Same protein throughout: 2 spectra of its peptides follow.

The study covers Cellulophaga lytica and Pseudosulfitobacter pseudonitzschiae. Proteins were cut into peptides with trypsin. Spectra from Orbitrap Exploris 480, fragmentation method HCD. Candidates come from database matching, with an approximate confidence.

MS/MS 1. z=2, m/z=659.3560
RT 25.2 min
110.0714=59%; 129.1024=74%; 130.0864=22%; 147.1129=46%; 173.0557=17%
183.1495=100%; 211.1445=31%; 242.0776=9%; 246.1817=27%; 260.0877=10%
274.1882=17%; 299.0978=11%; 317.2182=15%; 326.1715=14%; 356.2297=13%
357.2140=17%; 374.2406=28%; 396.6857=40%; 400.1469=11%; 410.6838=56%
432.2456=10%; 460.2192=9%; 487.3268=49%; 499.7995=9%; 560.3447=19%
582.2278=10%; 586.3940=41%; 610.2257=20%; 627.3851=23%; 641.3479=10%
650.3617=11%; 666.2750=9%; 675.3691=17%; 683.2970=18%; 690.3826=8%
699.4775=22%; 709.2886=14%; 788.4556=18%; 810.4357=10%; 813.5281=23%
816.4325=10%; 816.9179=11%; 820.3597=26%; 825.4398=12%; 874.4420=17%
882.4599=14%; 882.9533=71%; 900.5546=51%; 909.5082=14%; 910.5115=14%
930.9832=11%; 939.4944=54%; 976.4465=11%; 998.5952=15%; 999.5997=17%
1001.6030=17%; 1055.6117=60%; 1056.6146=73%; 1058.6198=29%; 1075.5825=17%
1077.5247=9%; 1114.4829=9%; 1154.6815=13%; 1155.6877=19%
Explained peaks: y1 147.1129; y2 246.1817; y3 374.2406; y4 487.3268; y5 586.3940; y6 699.4775; y7 813.5281; y8 900.5546; y9 1001.6030; y10 1058.6198; b2 173.0557; b3 260.0877; y1-H2O 129.1024; y1-NH3 130.0864; y3-H2O 356.2297; y3-NH3 357.2140; b3-H2O 242.0776; b4-H2O 299.0978; b5-H2O 400.1469
Interpretation: DGSGTSNLVIQVK
Confidence: near certain, 99%
Runners-up: none found

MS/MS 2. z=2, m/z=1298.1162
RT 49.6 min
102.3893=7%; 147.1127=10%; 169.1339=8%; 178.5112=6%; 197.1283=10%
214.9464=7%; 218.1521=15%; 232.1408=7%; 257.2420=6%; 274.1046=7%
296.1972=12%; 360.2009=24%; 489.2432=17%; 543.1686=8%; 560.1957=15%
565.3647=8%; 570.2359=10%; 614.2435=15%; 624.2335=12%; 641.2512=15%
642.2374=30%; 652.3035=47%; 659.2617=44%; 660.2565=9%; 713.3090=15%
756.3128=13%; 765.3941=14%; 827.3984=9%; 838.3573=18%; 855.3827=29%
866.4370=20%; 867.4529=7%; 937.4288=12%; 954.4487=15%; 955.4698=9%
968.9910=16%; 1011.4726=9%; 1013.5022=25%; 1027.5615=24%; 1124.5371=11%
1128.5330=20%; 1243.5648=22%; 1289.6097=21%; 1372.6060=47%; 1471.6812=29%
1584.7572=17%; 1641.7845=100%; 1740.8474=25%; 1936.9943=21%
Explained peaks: y2 232.1408; y3 360.2009; y4 489.2432; y5 652.3035; y6 765.3941; y7 866.4370; y8 1013.5022; y9 1128.5330; y10 1243.5648; y11 1372.6060; y12 1471.6812; y13 1584.7572; y14 1641.7845; y15 1740.8474; y17 1936.9943; y17++ 968.9910; b7 659.2617; b8 756.3128; b9 855.3827; b10 954.4487; b11 1011.4726; b12 1124.5371; b7-H2O 641.2512; b7-NH3 642.2374; b9-NH3 838.3573; b10-NH3 937.4288; precursor-NH3++ 1289.6097; PV-CO internal 169.1339; PV internal 197.1283; SDA internal 274.1046; PVV internal 296.1972
Interpretation: VSDADGNPVVGLVEDDFTIYEQGR
Confidence: near certain, 99%
Runners-up: none found

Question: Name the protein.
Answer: von Willebrand factor type A (Celly_2798, F0RB38, Cellulophaga lytica).

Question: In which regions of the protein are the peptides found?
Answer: VSDADGNPVVGLVEDDFTIYEQGR (75-98), DGSGTSNLVIQVK (331-343).

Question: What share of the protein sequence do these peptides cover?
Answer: 37 of its 366 residues (10%).